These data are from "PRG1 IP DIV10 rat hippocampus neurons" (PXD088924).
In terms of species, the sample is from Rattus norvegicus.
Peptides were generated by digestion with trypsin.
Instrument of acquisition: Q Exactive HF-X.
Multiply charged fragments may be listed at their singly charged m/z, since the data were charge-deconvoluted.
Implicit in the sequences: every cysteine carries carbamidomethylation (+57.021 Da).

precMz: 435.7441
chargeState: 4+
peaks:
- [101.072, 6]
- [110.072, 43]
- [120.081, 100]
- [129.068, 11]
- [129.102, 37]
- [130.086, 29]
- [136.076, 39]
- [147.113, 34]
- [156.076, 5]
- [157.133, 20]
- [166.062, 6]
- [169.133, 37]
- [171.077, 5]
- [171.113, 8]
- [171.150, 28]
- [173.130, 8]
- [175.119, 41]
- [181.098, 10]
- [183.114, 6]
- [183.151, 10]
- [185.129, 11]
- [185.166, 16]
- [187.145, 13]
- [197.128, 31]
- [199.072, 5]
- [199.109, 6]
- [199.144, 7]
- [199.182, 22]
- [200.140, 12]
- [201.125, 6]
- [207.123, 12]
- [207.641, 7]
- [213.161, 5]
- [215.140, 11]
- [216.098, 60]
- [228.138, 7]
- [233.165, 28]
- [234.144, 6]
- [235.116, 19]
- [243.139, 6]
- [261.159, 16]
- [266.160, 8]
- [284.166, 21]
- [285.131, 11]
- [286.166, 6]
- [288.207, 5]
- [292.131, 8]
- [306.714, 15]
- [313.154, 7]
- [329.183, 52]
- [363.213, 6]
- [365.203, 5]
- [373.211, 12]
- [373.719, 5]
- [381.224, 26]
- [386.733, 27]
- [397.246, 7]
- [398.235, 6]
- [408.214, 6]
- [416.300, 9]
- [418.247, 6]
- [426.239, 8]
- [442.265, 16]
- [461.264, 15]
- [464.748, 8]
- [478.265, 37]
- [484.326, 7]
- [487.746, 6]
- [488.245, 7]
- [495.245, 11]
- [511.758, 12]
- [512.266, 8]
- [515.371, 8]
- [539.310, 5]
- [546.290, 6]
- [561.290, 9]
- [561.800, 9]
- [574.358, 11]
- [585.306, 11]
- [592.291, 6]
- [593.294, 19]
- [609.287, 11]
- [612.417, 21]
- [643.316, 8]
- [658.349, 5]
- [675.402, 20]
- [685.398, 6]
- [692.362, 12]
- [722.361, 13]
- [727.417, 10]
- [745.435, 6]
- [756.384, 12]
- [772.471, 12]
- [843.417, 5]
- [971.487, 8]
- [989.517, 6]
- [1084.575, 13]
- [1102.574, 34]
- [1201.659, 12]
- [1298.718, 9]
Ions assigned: 110.072: immonium H, 129.102: y1-18, 130.086: y1-17, 147.113: y1, 199.072: b2-17, 216.098: b2, 266.160: y2-18, 284.166: y2, 329.183: b3, 363.213: y3-18, 365.203: internal ARH, 373.211: y6^2, 381.224: y3, 442.265: b4, 495.245: y8^2, 539.310: b5, 745.435: y6, 843.417: y7-17, 971.487: y8-18, 1084.575: y9-18, 1102.574: y9, 1201.659: y10, 1298.718: y11
Shortlist:
- TNIIPVIEDARHPHK, probability 99%
Molecular formula: C77H126N24O22
Theoretical neutral mass: 1738.9479 Da
Share of listed intensity explained: 31%
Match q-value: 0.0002
From protein: rRNA 2'-O-methyltransferase fibrillarin (Fbl, P22509)
Species: Rattus norvegicus
Measured neutral mass: 1738.947 Da